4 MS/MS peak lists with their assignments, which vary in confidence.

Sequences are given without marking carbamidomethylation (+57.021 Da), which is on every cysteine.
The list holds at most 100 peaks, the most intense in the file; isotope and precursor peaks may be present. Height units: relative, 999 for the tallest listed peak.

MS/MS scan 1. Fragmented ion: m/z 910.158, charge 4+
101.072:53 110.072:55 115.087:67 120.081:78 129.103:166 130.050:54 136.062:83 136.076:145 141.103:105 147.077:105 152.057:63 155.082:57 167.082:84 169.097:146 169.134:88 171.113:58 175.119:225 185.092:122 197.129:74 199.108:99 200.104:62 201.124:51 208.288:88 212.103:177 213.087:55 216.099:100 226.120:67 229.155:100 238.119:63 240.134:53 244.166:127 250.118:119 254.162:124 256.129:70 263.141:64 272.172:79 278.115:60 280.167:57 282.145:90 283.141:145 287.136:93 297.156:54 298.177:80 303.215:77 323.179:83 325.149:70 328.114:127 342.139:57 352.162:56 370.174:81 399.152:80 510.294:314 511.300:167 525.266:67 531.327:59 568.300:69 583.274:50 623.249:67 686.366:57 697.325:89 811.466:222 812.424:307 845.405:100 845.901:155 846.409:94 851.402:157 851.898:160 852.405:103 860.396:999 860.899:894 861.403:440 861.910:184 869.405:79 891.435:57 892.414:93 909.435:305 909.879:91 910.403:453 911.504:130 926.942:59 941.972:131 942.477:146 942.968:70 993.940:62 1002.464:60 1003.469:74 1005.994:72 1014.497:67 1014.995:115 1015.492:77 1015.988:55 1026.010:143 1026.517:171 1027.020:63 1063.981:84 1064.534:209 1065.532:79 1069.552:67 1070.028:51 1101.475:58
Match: SQAAAASGASS(+79.97)PAPNAS(+79.97)PAPASSAYNKPYTGDVEKR selected as M+1
Match confidence: 20%
Lower-ranked matches: SQAAAAS(+79.97)GASS(+79.97)PAPNASPAPASSAYNKPYTGDVEKR selected as M+1, probability 15%; SQAAAAS(+79.97)GASSPAPNAS(+79.97)PAPASSAYNKPYTGDVEKR selected as M+1, probability 10%; SQAAAASGAS(+79.97)S(+79.97)PAPNASPAPASSAYNKPYTGDVEKR selected as M+1, probability 5%
The fragments leave the site open.
Measured neutral mass: 3636.603 Da (M+1 peak)
Fragment ions for the first candidate:
| m/z | ion |
|---|---|
| 175.12 | y1 |
| 303.22 | y2 |
| 531.33 | y4 |
| 1064.53 | y9 |
| 941.97 | y17++ |
| 1026.01 | y19++ |
| 216.10 | b2 |
| 287.14 | b3 |
| 697.33 | b9-H2O |
| 101.07 | Q immonium |
| 136.08 | Y immonium |
| 942.48 | y17++ 13C |
| 1026.52 | y19++ 13C |
| 1027.02 | y19++ 13C2 |
| 1065.53 | y9 13C |

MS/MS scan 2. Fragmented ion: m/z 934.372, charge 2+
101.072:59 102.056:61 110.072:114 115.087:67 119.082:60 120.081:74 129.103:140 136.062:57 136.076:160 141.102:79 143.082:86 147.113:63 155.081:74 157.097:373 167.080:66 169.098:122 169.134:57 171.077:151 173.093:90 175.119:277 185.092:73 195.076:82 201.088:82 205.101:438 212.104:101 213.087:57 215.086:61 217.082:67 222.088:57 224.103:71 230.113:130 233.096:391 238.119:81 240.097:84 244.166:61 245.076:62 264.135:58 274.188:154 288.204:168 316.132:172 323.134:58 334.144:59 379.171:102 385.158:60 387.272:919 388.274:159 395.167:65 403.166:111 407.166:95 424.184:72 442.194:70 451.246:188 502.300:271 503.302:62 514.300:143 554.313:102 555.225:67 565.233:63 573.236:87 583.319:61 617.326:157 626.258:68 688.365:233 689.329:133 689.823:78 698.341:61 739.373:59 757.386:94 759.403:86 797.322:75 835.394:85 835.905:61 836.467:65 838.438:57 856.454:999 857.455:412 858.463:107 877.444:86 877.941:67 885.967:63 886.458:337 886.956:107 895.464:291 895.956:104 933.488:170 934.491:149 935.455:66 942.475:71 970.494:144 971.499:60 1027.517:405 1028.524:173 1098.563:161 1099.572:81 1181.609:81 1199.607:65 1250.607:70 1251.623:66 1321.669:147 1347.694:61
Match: TMTS(+79.97)S(+79.97)TAGNPAADDLRV selected as M+1
Match confidence: 65%
Lower-ranked matches: TMT(+79.97)SS(+79.97)TAGNPAADDLRV selected as M+1, probability 15%; TMTS(+79.97)ST(+79.97)AGNPAADDLRV selected as M+1, probability 10%; TMTSS(+79.97)T(+79.97)AGNPAADDLRV selected as M+1, probability 5%
The fragments leave the site open.
Measured neutral mass: 1866.729 Da (M+1 peak)
Fragment ions for the first candidate:
| m/z | ion |
|---|---|
| 274.19 | y2 |
| 387.27 | y3 |
| 502.30 | y4 |
| 617.33 | y5 |
| 688.37 | y6 |
| 759.40 | y7 |
| 856.45 | y8 |
| 970.49 | y9 |
| 1027.52 | y10 |
| 1098.56 | y11 |
| 1199.61 | y12 |
| 233.10 | b2 |
| 334.14 | b3 |
| 838.44 | y8-H2O |
| 215.09 | b2-H2O |
| 316.13 | b3-H2O |
| 403.17 | b4-H3PO4 |
| 205.10 | a2 |
| 115.09 | internal-AA-CO |
| 141.10 | internal-PA-CO |
| 143.08 | internal-AA |
| 155.08 | internal-TA-H2O |
| 169.10 | internal-PA |
| 173.09 | internal-TA |
| 212.10 | internal-NP |
| 230.11 | internal-TAG |
| 388.27 | y3 13C |
| 503.30 | y4 13C |
| 857.46 | y8 13C |
| 858.46 | y8 13C2 |
| 971.50 | y9 13C |
| 1028.52 | y10 13C |
| 1099.57 | y11 13C |

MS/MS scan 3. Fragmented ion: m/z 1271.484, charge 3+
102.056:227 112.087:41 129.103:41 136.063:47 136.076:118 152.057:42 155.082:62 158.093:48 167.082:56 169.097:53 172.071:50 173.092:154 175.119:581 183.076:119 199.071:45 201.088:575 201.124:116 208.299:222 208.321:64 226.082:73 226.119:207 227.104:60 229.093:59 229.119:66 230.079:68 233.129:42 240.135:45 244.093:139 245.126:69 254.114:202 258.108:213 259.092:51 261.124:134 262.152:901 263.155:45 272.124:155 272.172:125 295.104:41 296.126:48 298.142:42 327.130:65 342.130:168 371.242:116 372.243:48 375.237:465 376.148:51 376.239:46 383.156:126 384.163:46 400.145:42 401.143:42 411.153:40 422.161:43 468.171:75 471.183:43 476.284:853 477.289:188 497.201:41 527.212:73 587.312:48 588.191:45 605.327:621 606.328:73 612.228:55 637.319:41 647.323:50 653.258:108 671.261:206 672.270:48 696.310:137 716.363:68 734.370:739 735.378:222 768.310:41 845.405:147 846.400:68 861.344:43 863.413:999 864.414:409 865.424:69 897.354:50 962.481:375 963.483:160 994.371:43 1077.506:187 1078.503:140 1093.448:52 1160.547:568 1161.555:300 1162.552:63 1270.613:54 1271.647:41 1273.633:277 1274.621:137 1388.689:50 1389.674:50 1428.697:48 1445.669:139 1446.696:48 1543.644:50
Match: EAAEGSGS(+79.97)PEDVDNDNENENNGDIT(+79.97)DVEEETLSR selected as M+2
Match confidence: 80%
Lower-ranked matches: EAAEGS(+79.97)GSPEDVDNDNENENNGDIT(+79.97)DVEEETLSR selected as M+2, probability 15%
The fragments leave the site open.
Measured neutral mass: 3811.430 Da (M+2 peak)
Fragment ions for the first candidate:
| m/z | ion |
|---|---|
| 175.12 | y1 |
| 262.15 | y2 |
| 375.24 | y3 |
| 476.28 | y4 |
| 605.33 | y5 |
| 734.37 | y6 |
| 863.41 | y7 |
| 962.48 | y8 |
| 1077.51 | y9 |
| 1543.64 | y13 |
| 201.09 | b2 |
| 272.12 | b3 |
| 158.09 | y1-NH3 |
| 245.13 | y2-NH3 |
| 587.31 | y5-H2O |
| 716.36 | y6-H2O |
| 845.41 | y7-H2O |
| 1160.55 | y10-H3PO4 |
| 1273.63 | y11-H3PO4 |
| 637.32 | y11-H3PO4++ |
| 1445.67 | y13-H3PO4 |
| 183.08 | b2-H2O |
| 254.11 | b3-H2O |
| 383.16 | b4-H2O |
| 527.21 | b6-H2O |
| 671.26 | b8-H3PO4 |
| 768.31 | b9-H3PO4 |
| 897.35 | b10-H3PO4 |
| 102.06 | a1 |
| 173.09 | a2 |
| 172.07 | internal-NG |
| 201.12 | internal-LS |
| 226.08 | internal-NE-H2O |
| 227.10 | internal-PE |
| 229.09 | internal-NN |
| 229.12 | internal-DI |
| 230.08 | internal-DN |
| 244.09 | internal-NE |
| 258.11 | internal-AEG |
| 259.09 | internal-EE |
| 295.10 | internal-IT(+79.97) |
| 342.13 | internal-PED |
| 401.14 | internal-NNGD |
| 112.09 | R-NH3 immonium |
| 263.16 | y2 13C |
| 376.24 | y3 13C |
| 384.16 | b4-H2O 13C |
| 477.29 | y4 13C |
| 606.33 | y5 13C |
| 672.27 | b8-H3PO4 13C |
| 735.38 | y6 13C |
| 864.41 | y7 13C |
| 865.42 | y7 13C2 |
| 963.48 | y8 13C |
| 1078.50 | y9 13C |
| 1161.56 | y10-H3PO4 13C |
| 1162.55 | y10-H3PO4 13C2 |

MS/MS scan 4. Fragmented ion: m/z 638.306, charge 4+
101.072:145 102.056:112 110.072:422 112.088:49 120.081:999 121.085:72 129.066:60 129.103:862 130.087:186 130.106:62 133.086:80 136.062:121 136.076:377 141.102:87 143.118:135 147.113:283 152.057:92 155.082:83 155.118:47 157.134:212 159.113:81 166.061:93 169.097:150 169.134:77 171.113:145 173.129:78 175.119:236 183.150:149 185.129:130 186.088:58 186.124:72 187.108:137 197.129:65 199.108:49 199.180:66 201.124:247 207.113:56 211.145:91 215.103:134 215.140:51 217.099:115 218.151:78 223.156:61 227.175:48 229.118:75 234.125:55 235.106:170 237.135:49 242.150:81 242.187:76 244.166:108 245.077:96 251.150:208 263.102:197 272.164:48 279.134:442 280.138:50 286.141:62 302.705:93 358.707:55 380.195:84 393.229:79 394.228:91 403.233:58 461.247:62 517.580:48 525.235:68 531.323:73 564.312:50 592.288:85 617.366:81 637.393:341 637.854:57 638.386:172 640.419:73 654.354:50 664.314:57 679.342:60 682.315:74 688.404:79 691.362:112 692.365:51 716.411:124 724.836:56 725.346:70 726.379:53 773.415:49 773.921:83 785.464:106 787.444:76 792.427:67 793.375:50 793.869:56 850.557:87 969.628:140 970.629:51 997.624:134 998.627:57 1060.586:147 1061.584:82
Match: FDLGALM(+15.99)SLHGESGSDEAGQKVER selected as M+1
Match confidence: 90%
Lower-ranked matches: n/a
Matched intensity: 27% | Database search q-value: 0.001 | Measured neutral mass: 2549.195 Da (M+1 peak)
Fragment ions:
| m/z | ion |
|---|---|
| 175.12 | y1 |
| 403.23 | y3 |
| 531.32 | y4 |
| 716.41 | y6 |
| 358.71 | y6++ |
| 787.44 | y7 |
| 394.23 | y7++ |
| 724.84 | y14++ |
| 793.38 | y15++ |
| 725.35 | y21+++ |
| 263.10 | b2 |
| 235.11 | a2 |
| 242.15 | internal-LGA |
| 286.14 | internal-DLG |
| 461.25 | internal-LM(+15.99)SL |
| 101.07 | Q immonium |
| 102.06 | E immonium |
| 110.07 | H immonium |
| 112.09 | R-NH3 immonium |
| 120.08 | F immonium |
| 121.09 | F immonium 13C |

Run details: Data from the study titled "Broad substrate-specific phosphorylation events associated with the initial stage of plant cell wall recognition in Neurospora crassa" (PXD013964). In terms of species, the sample is from Neurospora crassa. The enzyme used for digestion was trypsin. Tandem mass spectra were obtained on Q Exactive.